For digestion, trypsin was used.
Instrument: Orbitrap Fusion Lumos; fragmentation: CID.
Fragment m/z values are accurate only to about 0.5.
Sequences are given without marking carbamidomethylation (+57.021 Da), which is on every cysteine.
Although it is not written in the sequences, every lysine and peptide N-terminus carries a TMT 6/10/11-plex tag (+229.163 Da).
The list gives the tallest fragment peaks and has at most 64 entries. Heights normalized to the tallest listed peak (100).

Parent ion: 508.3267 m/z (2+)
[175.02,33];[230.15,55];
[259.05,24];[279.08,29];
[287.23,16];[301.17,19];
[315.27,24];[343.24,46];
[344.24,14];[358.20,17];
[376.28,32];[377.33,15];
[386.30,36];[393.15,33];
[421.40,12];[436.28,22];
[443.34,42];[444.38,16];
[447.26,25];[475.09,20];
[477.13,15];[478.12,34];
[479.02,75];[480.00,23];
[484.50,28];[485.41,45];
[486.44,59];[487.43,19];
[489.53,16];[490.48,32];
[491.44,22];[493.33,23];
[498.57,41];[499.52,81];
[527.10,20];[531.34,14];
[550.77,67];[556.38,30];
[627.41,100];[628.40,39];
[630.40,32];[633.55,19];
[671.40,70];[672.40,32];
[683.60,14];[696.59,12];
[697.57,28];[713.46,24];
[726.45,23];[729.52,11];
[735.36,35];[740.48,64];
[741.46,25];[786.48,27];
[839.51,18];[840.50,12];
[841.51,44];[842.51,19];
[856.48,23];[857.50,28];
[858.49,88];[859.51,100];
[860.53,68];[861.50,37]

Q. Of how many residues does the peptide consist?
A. 8 residues in total.

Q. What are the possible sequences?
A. {"GVVAAITR": "very strong"}

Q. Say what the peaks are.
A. y1 = 175.02, y5 = 531.34, y6 = 630.40, y7 = 729.52, b1 = 287.23, b2 = 386.30, b3 = 485.41, b4 = 556.38, b5 = 627.41, b6 = 740.48, b7 = 841.51, a2 = 358.20, y2-NH3 or a1 = 259.05, p-H2O++ = 499.52, b5 isotope = 628.40, b6 isotope = 741.46, b7 isotope = 842.51

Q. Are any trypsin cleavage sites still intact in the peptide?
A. There are none.

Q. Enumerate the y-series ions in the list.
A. y1, y5, y6 and y7.

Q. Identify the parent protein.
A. DEAD/DEAH box helicase-like (Synpcc7942_1065, Q31PC4), residues 368 to 375.